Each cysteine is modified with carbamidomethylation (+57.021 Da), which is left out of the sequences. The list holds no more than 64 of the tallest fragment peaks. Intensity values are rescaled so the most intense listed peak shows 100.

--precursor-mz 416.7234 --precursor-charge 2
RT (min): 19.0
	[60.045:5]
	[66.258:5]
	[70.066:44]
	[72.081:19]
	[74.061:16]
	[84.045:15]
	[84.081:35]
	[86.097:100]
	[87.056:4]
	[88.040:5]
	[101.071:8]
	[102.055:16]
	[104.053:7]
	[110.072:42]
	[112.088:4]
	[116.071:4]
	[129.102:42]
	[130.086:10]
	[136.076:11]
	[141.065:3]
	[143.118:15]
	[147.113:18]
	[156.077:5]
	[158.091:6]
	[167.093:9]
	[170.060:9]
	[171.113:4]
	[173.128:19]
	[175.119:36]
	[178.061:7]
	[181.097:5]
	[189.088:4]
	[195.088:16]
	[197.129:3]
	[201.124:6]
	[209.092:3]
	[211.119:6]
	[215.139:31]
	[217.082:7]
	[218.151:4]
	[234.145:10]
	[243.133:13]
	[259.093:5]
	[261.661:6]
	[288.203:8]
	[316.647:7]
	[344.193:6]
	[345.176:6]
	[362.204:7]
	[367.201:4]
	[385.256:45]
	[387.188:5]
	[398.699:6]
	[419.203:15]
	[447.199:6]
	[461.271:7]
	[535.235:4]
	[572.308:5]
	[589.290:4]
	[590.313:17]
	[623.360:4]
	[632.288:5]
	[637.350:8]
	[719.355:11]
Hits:
#1 LEEVQSK, 0.99
Mods: none
Molecular formula: C35H61N9O14
Monoisotopic mass: 831.4338 Da
Share of listed intensity explained: 46%
Organism: Mus musculus
Fragment ions:
	[60.045:5] immonium S
	[66.258:5] unassigned
	[70.066:44] unassigned
	[72.081:19] immonium V
	[74.061:16] unassigned
	[84.045:15] immonium E-H2O
	[84.081:35] immonium K-NH3
	[86.097:100] immonium L/I
	[87.056:4] unassigned
	[88.040:5] unassigned
	[101.071:8] immonium Q
	[102.055:16] immonium E
	[104.053:7] unassigned
	[110.072:42] unassigned
	[112.088:4] unassigned
	[116.071:4] unassigned
	[129.102:42] y1-H2O
	[130.086:10] y1-NH3
	[136.076:11] unassigned
	[141.065:3] unassigned
	[143.118:15] unassigned
	[147.113:18] y1
	[156.077:5] unassigned
	[158.091:6] unassigned
	[167.093:9] unassigned
	[170.060:9] unassigned
	[171.113:4] unassigned
	[173.128:19] unassigned
	[175.119:36] unassigned
	[178.061:7] unassigned
	[181.097:5] unassigned
	[189.088:4] unassigned
	[195.088:16] unassigned
	[197.129:3] unassigned
	[201.124:6] unassigned
	[209.092:3] unassigned
	[211.119:6] unassigned
	[215.139:31] a2
	[217.082:7] unassigned
	[218.151:4] unassigned
	[234.145:10] y2
	[243.133:13] b2
	[259.093:5] unassigned
	[261.661:6] unassigned
	[288.203:8] unassigned
	[316.647:7] unassigned
	[344.193:6] y3-H2O
	[345.176:6] y3-NH3
	[362.204:7] y3
	[367.201:4] unassigned
	[385.256:45] unassigned
	[387.188:5] unassigned
	[398.699:6] unassigned
	[419.203:15] unassigned
	[447.199:6] unassigned
	[461.271:7] y4
	[535.235:4] unassigned
	[572.308:5] y5-H2O
	[589.290:4] unassigned
	[590.313:17] y5
	[623.360:4] unassigned
	[632.288:5] unassigned
	[637.350:8] unassigned
	[719.355:11] y6

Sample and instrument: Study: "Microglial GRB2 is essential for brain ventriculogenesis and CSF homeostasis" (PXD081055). Organism: Mus musculus. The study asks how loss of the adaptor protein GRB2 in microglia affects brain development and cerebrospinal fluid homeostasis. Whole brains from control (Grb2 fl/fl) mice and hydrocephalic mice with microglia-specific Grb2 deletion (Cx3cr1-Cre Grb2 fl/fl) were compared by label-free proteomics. Recorded for this sample: material: whole brain; genotype: wild type (Grb2 fl/fl control). The sample was digested using trypsin. Spectra were acquired by HCD fragmentation; the instrument was Q Exactive Plus.